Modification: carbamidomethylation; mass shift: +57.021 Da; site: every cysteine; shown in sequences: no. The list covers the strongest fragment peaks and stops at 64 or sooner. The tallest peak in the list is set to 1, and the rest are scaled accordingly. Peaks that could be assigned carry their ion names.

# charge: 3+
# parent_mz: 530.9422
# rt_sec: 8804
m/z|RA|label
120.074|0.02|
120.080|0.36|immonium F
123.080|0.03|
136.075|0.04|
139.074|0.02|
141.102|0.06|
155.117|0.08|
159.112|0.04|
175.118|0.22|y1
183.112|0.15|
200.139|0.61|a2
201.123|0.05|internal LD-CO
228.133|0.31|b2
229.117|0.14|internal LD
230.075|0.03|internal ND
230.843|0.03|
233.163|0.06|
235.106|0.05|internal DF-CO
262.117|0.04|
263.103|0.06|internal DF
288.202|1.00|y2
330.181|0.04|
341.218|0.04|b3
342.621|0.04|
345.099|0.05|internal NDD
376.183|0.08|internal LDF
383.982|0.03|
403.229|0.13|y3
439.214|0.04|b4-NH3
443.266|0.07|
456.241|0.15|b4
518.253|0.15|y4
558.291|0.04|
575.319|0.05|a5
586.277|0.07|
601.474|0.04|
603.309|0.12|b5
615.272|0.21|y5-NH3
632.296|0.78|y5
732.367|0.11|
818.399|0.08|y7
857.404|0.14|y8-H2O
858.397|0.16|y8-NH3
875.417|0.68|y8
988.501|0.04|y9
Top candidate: NILDFIGSVNDDIR (high, 99%)
PTMs: none; Formula: C69H111N19O24; Mass error: -0.1 ppm; Matched intensity: 85%; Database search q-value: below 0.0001

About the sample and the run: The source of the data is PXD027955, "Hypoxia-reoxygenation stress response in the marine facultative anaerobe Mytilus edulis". This sample is of Mytilus edulis origin. Proteins were cut into peptides with trypsin. What were the spectra measured on? Q Exactive.